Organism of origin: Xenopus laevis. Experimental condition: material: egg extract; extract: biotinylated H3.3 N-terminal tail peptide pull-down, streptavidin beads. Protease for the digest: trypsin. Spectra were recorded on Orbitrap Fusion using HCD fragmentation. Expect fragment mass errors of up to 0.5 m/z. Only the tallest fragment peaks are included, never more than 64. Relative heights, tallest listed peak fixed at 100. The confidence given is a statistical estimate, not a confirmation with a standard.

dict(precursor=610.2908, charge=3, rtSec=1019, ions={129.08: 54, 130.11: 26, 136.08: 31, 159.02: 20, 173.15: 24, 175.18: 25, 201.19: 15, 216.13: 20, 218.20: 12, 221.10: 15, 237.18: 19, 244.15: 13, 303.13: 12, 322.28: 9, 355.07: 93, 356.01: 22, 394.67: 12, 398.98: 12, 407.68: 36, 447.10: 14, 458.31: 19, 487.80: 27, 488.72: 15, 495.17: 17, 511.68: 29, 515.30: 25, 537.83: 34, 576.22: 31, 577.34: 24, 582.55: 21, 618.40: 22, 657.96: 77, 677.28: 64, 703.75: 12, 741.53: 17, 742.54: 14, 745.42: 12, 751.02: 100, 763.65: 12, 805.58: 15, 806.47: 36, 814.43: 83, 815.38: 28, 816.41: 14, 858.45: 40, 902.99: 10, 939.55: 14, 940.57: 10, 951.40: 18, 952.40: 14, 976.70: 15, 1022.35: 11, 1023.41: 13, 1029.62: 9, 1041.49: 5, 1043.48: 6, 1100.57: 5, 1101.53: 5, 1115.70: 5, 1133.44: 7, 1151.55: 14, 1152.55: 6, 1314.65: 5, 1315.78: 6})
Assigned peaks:
175.18 → y1
322.28 → y2
677.28 → y6
814.43 → y7
407.68 → y7^2
951.40 → y8
1022.35 → y9
511.68 → y9^2
1151.55 → y10
576.22 → y10^2
1314.65 → y11
657.96 → y11^2
751.02 → y12^2
858.45 → y14^2
201.19 → b2
515.30 → b4
1133.44 → y10-H2O
745.42 → b13-H2O^2
173.15 → a2
136.08 → imm Y
159.02 → imm W
815.38 → y7+i
952.40 → y8+i
Likeliest peptide: LSQWYEAHHAGLNM(ox)R
Est. probability: 0.60
Other contenders: LSQWYEAHHGSLNMR - 0.40
More than one sequence is compatible with the scan.